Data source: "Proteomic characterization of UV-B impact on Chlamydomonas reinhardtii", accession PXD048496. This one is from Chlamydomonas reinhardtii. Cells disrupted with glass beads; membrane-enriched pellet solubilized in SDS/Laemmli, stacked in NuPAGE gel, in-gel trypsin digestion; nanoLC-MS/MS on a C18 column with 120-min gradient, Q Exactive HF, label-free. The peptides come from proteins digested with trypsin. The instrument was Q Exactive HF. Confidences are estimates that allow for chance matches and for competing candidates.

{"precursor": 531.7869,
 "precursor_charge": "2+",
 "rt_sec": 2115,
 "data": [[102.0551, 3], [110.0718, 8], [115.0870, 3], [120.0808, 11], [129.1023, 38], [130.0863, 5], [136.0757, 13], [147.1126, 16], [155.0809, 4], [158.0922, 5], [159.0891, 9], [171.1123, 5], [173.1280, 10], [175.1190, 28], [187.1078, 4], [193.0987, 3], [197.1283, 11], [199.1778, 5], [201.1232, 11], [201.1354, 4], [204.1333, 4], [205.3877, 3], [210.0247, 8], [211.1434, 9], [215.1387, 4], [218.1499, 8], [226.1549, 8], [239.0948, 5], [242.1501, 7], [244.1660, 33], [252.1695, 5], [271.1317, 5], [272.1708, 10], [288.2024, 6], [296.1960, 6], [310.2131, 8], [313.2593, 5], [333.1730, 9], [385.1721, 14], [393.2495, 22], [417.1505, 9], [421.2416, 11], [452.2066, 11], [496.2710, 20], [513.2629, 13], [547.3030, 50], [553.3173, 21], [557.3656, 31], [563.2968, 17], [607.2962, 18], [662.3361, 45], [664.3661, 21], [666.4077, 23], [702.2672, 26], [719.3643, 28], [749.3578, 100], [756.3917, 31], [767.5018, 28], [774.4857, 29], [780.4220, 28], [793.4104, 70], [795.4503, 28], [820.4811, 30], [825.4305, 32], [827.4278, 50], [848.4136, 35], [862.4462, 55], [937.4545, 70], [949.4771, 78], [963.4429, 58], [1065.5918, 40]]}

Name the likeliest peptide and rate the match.
* LSLSDGALMR | very high, 99%

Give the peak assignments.
  158.09 y(1)-NH3
  173.13 a(2)
  175.12 y(1)
  201.12 b(2)
  242.15 int(GAL)
  296.20 b(3)-H2O
  547.30 y(5)
  662.34 y(6)
  749.36 y(7)
  862.45 y(8)
  949.48 y(9)

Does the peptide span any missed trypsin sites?
None present.

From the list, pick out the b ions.
b2.

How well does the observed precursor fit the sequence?
The mass error is +5.0 ppm, as the calculated m/z is 531.7842.

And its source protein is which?
Acyl-coenzyme A oxidase (CHLRE_16g689050v5, A0A2K3CU56), residues 108 to 117.